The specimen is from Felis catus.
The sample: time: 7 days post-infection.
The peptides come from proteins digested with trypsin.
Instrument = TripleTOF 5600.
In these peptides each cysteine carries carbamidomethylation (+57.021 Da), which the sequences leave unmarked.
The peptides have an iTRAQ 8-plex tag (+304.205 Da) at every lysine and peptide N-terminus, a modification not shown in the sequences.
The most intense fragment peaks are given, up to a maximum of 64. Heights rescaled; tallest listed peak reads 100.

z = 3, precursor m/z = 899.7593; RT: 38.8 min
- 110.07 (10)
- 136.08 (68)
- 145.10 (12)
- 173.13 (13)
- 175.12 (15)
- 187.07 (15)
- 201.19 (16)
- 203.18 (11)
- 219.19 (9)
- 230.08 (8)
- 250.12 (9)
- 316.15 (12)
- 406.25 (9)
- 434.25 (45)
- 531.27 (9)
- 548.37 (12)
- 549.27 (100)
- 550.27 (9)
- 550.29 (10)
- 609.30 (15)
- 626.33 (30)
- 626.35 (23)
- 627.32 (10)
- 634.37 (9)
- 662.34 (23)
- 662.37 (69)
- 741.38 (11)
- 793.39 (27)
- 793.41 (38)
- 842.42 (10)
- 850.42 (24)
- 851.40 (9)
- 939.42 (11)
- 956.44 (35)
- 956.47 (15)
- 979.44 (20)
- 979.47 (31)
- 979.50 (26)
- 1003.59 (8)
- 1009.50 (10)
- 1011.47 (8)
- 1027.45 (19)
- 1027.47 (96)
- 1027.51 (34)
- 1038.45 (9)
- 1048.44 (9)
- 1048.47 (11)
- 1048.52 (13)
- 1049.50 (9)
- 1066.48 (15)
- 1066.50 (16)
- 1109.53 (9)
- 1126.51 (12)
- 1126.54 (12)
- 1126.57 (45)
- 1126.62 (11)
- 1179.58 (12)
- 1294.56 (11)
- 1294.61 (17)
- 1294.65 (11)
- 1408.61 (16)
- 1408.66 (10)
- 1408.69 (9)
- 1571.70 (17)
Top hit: EDLMGESLDNYVANTDNHSLR 99%
Error: -3.5 ppm | Explained intensity: 60% | Cleavages seen: 17 of 20 | Measured neutral mass: 2696.256 Da | Order taken from the database: N17-L20
Peak labels:
imm. H: 110.07
imm. Y: 136.08
y1: 175.12
int(GE): 187.07
int(DN): 230.08
int(SLD): 316.15
a1: 406.25
b1: 434.25
b2-H2O: 531.27
b2: 549.27
y5-NH3: 609.30
y5: 626.33
a3: 634.37
b3: 662.37
y6: 741.38
b4: 793.41
y7: 842.42
b5: 850.42
y15-NH3++: 851.40
y8-NH3: 939.42
y8: 956.44
b6: 979.47
y9-H2O: 1009.50
y9: 1027.51
y19-NH3++: 1066.48
b7: 1066.50
y10-NH3: 1109.53
y10: 1126.57
b8: 1179.58
b9: 1294.61
b10: 1408.66
b11: 1571.70